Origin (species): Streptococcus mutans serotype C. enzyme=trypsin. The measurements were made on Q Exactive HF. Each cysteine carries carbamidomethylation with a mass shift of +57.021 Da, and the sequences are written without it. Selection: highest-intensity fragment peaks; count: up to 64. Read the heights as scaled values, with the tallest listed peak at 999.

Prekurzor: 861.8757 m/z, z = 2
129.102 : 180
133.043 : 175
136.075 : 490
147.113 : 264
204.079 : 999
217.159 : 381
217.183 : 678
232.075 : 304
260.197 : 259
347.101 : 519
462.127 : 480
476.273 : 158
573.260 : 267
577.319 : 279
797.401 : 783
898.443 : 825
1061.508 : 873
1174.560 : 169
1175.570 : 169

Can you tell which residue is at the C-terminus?
K (lysine).

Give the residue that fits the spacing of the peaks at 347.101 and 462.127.
The gap amounts to 115.026; the matching residue is aspartate (D) at residue mass 115.027.

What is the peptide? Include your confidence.
  CADDSLYTGYTTDIK, probability 99%

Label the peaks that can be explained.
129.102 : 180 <y(1)-H2O>
133.043 : 175 <a(1)>
136.075 : 490 <Imm-Y>
147.113 : 264 <y(1)>
204.079 : 999 <a(2)>
217.159 : 381 <?>
217.183 : 678 <?>
232.075 : 304 <b(2)>
260.197 : 259 <y(2)>
347.101 : 519 <b(3)>
462.127 : 480 <b(4)>
476.273 : 158 <y(4)>
573.260 : 267 <?>
577.319 : 279 <y(5)>
797.401 : 783 <y(7)>
898.443 : 825 <y(8)>
1061.508 : 873 <y(9)>
1174.560 : 169 <?>
1175.570 : 169 <?>

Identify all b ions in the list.
b2, b3 and b4.

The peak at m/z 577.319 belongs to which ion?
The ion at m/z 577.319 is y(5), corresponding to the last 5 residues (TTDIK), charge 1+.